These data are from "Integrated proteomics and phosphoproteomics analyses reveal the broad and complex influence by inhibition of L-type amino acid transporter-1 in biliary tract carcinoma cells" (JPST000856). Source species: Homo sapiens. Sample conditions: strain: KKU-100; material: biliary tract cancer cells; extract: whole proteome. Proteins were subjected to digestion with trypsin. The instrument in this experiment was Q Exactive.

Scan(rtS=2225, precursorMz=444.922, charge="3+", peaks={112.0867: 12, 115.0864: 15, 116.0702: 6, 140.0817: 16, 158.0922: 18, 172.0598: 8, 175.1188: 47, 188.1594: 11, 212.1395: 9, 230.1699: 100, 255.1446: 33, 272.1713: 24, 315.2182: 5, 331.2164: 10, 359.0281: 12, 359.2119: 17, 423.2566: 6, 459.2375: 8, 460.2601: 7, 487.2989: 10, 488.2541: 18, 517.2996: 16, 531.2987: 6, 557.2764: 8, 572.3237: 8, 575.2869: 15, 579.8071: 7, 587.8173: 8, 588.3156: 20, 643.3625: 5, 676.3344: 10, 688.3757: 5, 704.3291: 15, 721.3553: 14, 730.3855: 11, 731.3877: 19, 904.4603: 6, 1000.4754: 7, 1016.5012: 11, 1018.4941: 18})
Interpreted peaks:
immonium R-NH3	112.0867
y1-NH3	158.0922
y1	175.1188
intact tag	230.1699
y2-NH3	255.1446
y2	272.1713
y3^2+	315.2182
a1	331.2164
b1	359.2119
y5^2+	423.2566
a2	460.2601
b2	488.2541
b5^2+	531.2987
b3-H2O	557.2764
b3	575.2869
a4	676.3344
b4	704.3291
Best hit: [TMT6plex]-EESEK[TMT6plex]PR
Probability: 99%
Modified residues: a TMT 6/10/11-plex tag on the N-terminus and a TMT 6/10/11-plex tag on K5
Intensity explained: 59%
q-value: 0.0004
Species: Homo sapiens
Order not shown by the fragments: none